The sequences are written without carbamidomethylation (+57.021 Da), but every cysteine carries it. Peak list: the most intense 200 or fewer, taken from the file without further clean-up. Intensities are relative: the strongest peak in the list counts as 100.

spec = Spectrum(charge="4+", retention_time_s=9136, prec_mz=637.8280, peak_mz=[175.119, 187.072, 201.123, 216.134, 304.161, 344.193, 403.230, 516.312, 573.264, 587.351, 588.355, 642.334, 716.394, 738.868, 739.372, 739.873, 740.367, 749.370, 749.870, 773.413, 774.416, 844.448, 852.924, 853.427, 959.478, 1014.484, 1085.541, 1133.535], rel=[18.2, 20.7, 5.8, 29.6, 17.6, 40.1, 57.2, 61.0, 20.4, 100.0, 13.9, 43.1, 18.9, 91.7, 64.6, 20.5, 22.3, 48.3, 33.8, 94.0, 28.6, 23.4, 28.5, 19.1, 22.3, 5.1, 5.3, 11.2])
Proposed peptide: SKQPSLSYKDAGVDIDAGEALVER - firm
Theoretical neutral mass: 2547.2817 Da
Precursor mass error: +0.5 ppm
Share of listed intensity explained: 80%
Backbone bonds with an ion: 12 of 23
Observed mass: 2547.283 Da
Order not fixed by the main ion series: S1-K2, P4-D14
Peak assignments:
- y1, 175.119
- y2, 304.161
- y3, 403.230
- y4, 516.312
- y5, 587.351
- y6, 716.394
- y7, 773.413
- y8, 844.448
- y9, 959.478
- b2, 216.134
- b3, 344.193
- b14++, 738.868
- b16++, 852.924
- int. DA, 187.072
- int. SL, 201.123
- y5 isotope, 588.355
- b14++ isotope, 739.372
- b14++ 2nd isotope, 739.873
- y7 isotope, 774.416
- b16++ isotope, 853.427

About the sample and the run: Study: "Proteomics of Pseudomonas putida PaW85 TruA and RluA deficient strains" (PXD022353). The biological material was derived from Pseudomonas putida KT2440. Experimental condition: strain: PaW85 (KT2440 isogenic); material: whole cells; genotype: rluA deletion; medium: M9 glucose + casamino acids; time: mid-log phase. Proteins were digested with trypsin. Which instrument? LTQ Orbitrap XL.